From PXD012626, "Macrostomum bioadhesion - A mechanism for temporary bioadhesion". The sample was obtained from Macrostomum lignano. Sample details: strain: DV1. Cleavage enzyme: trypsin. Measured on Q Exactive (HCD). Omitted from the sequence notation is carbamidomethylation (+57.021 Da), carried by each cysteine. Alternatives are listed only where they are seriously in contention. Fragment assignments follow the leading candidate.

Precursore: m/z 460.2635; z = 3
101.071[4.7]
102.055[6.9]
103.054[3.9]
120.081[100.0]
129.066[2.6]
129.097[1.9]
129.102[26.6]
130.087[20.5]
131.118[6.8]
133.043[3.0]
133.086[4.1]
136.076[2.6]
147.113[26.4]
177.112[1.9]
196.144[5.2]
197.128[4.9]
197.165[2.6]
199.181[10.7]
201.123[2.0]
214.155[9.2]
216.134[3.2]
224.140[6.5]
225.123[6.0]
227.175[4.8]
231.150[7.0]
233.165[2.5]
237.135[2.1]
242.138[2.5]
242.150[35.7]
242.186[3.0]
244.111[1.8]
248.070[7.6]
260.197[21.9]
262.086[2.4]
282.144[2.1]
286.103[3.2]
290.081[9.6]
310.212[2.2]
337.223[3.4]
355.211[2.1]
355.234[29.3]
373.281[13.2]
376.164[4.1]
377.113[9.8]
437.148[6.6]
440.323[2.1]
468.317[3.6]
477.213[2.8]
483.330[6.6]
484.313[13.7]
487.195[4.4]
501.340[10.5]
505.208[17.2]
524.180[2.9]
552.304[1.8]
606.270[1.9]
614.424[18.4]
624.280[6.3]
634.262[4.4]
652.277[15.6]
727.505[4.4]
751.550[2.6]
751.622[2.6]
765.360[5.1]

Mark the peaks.
  147.113 y1
  260.197 y2
  373.281 y3
  501.340 y4
  614.424 y5
  727.505 y6
  216.134 b2
  376.164 b3
  505.208 b4
  652.277 b5
  765.360 b6
  129.102 y1-H2O
  130.087 y1-NH3
  242.186 y2-H2O
  483.330 y4-H2O
  484.313 y4-NH3
  487.195 b4-H2O
  634.262 b5-H2O
  477.213 a4
  624.280 a5
  199.181 internal LL-CO
  214.155 internal LQ-CO
  227.175 internal LL
  242.150 internal LQ
  248.070 internal SC
  262.086 internal CE-CO
  290.081 internal CE
  355.234 internal LLQ
  377.113 internal SCE
  437.148 internal CEF
  468.317 internal LLQL
  524.180 internal SCEF
  101.071 imm. Q
  102.055 imm. E
  120.081 imm. F
  133.043 imm. C(cam)

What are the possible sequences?
1. KSCEFLLQLLK: firm

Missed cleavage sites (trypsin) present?
Count: 1. Location: after K1.

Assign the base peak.
The peak at m/z 120.081 is assigned to imm. F, which represents the immonium ion of phenylalanine.

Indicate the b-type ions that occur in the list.
b2, b3, b4, b5 and b6.